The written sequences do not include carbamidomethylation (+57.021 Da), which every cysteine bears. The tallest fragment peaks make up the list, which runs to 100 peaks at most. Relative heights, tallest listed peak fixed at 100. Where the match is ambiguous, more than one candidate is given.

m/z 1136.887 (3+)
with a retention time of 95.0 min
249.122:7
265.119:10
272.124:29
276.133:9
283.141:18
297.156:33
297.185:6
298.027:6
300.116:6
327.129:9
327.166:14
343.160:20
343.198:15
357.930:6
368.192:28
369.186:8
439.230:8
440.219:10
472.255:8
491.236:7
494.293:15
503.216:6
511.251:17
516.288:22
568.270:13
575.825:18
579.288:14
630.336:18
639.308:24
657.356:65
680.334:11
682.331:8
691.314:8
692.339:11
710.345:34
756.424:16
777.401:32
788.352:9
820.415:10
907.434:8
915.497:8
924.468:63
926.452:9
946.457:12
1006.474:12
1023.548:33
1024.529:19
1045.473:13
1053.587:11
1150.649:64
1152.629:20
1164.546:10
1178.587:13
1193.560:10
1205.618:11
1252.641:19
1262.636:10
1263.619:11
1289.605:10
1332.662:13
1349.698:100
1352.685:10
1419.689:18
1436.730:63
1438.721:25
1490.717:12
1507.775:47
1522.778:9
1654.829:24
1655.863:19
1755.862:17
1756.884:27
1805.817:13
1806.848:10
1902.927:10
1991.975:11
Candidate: AEAAPAQAPAAGPGQMSFTFASPTQVFFNGANVR
Certainty: confident
Alternative assignments: none close
Mods: none
Elemental formula: C152H226N42O46S
Intensity explained: 53%
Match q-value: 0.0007
Source protein: ATP synthase F(1) complex subunit delta, mitochondrial (JEQ12_016755, A0A8N7XJE2)
Location: 23-56
Protein's organism: Ovis aries
Cleavage: one end was not made by the enzyme
Stretches of unproven order: A1-A3, P9-S17, T24-Q25, G30-R34
Explained peaks: internal FT = 249.122; b3 = 272.124; internal PGQ = 283.141; internal PAQ = 297.156; internal PTQ = 327.166; b4 = 343.160; internal APAQ = 368.192; b5 = 440.219; b6 = 511.251; y5 = 516.288; y6 = 630.336; b7 = 639.308; b8-H2O = 692.339; b8 = 710.345; y7 = 777.401; y8-NH3 = 907.434; y8 = 924.468; y9 = 1023.548; y22-NH3++ = 1193.560; y11 = 1252.641; y12-NH3 = 1332.662; y12 = 1349.698; y13 = 1436.730; y14-NH3 = 1490.717; y14 = 1507.775; y15 = 1654.829; y16 = 1755.862; y17 = 1902.927

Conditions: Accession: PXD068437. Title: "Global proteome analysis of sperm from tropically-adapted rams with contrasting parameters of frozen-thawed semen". The biological material was derived from Ovis aries. Enzyme used for proteolysis: trypsin. The peptides were measured on Q Exactive Plus.